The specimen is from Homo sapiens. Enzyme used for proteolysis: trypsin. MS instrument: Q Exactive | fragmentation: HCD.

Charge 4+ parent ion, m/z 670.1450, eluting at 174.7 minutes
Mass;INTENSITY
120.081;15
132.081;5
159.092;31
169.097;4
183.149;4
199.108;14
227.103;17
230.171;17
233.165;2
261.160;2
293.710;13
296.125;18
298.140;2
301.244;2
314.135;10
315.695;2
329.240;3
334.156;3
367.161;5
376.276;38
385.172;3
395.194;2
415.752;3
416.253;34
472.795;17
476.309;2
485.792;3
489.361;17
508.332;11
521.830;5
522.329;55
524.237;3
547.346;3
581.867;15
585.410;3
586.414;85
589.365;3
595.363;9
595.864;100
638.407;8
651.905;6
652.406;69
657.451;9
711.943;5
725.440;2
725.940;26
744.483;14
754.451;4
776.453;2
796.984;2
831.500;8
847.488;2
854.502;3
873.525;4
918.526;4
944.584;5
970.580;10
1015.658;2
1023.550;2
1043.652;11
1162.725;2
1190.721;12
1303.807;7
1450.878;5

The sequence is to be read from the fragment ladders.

A neutral mass of 2676.551 Da follows from the precursor at m/z 670.1450 with charge 4+.

We read the y series from the C-terminus, starting from water plus a proton (19.018):
y1 376.276: +357.258 = K(+229.16)
y2 489.361: +113.085 = L/I
y3 586.414: +97.053 = P
y4 657.451: +71.037 = A
y5 744.483: +87.032 = S
y6 873.525: +129.042 = E
y7 970.580: +97.055 = P
Remaining mass between the last y ion and MH+: 1706.98 = a gap, not read here

b ions: N-terminus first, starting mass one proton (1.007):
b? 831.500: +830.493 = a gap, not read here
b? 944.584: +113.084 = L/I
b? 1043.652: +99.068 = V
b? 1190.721: +147.069 = F
b? 1303.807: +113.086 = L/I
b? 1450.878: +147.071 = F

b 1450.878 plus y 970.580 differs from the neutral mass plus two protons by 257.11 = possibly A + W, or E + Q (order not shown)

These singly charged ions give only part of the sequence: {830.493}LVFLF{257.11}PESAPLK(tmt). I and L are not distinguished.

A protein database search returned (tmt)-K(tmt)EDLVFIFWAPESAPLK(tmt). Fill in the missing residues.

830.493 = (tmt)-K(tmt)ED (calculated 830.490)
257.11 = WA (calculated 257.116)
Whole peptide: calculated 2676.550 Da, measured 2676.551.

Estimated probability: 0.99
Identified fragments: 120.08 (Imm-F); 159.09 (Imm-W); 169.10 (int(AP)); 199.11 (int(PE-CO)); 227.10 (int(PE)); 230.17 (tag ion); 233.17 (int(FI-CO)); 261.16 (int(FI)); 293.71 (y3²⁺); 296.13 (int(PES-H2O)); 298.14 (int(APE)); 314.14 (int(PES)); 334.16 (int(FW)); 376.28 (y1); 385.17 (int(APES)); 416.25 (b3²⁺); 472.80 (b4²⁺); 485.79 (y7²⁺); 489.36 (y2); 522.33 (b5²⁺); 586.41 (y3); 595.86 (b6²⁺); 652.41 (b7²⁺); 657.45 (y4); 725.94 (b8²⁺); 744.48 (y5); 831.50 (b3); 854.50 (b10²⁺); 873.53 (y6); 944.58 (b4); 970.58 (y7); 1015.66 (a5); 1043.65 (b5); 1162.73 (a6); 1190.72 (b6); 1303.81 (b7); 1450.88 (b8)